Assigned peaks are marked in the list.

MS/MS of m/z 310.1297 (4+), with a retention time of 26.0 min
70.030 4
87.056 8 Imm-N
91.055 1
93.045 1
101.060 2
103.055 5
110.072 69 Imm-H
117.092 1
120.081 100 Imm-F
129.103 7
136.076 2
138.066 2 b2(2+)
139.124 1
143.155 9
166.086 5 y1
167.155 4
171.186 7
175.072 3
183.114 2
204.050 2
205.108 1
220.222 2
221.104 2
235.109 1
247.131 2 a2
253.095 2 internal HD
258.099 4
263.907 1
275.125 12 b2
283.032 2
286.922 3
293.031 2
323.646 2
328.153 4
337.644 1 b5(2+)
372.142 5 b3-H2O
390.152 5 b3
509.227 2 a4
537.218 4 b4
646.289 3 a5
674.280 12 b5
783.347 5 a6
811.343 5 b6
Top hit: HHDFHHM(ox)NF
Confidence in the match: 99%
Next best: n/a
Matched intensity: 76%
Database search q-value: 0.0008
Protein's organism: Homo sapiens
Precursor neutral mass: 1236.490 Da
Order not fixed by the main ion series: M7-N8

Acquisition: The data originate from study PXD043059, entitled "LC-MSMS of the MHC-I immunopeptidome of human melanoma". The sample was sourced from Homo sapiens. Experimental condition: extract: MHC class I immunoprecipitated peptides. Note that the peptides were measured with no protease digestion. The data come from orbitrap.